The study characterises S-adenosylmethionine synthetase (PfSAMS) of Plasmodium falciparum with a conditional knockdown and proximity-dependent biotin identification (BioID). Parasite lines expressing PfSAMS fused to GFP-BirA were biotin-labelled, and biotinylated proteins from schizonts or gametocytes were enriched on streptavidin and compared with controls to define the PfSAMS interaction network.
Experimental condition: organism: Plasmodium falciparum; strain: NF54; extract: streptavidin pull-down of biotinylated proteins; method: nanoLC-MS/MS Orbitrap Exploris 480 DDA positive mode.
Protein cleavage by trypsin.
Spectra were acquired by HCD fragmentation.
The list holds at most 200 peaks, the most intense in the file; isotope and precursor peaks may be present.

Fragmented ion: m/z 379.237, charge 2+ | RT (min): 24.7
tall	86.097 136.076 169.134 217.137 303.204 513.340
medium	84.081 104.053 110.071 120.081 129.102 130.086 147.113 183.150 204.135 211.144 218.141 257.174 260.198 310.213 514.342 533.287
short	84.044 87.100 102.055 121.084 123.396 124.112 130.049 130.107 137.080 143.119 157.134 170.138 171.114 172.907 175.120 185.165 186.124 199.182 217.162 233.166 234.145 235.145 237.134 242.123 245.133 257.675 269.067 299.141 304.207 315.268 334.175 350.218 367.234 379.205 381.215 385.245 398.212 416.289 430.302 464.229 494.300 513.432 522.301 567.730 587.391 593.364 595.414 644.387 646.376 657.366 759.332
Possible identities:
1. IMPIVGK (99%)
PTMs: none
Explained intensity: 57%
Backbone bonds with an ion: 6 of 6
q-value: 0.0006
Specificity: one end was not made by the enzyme
Annotation: 84.081 -> K-NH3 immonium | 86.097 -> L/I immonium | 87.100 -> L/I immonium M+1 | 104.053 -> M immonium | 129.102 -> y1-H2O | 130.086 -> y1-NH3 | 130.107 -> y1-H2O M+1 | 147.113 -> y1 | 183.150 -> internal PI-CO | 186.124 -> y2-H2O | 204.135 -> y2 | 211.144 -> internal PI | 217.137 -> a2 | 218.141 -> a2 M+1 | 245.133 -> b2 | 257.174 -> y5++ | 257.675 -> y5++ M+1 | 303.204 -> y3 | 304.207 -> y3 M+1 | 310.213 -> internal PIV | 367.234 -> internal PIVG | 416.289 -> y4 | 513.340 -> y5 | 514.342 -> y5 M+1 | 644.387 -> y6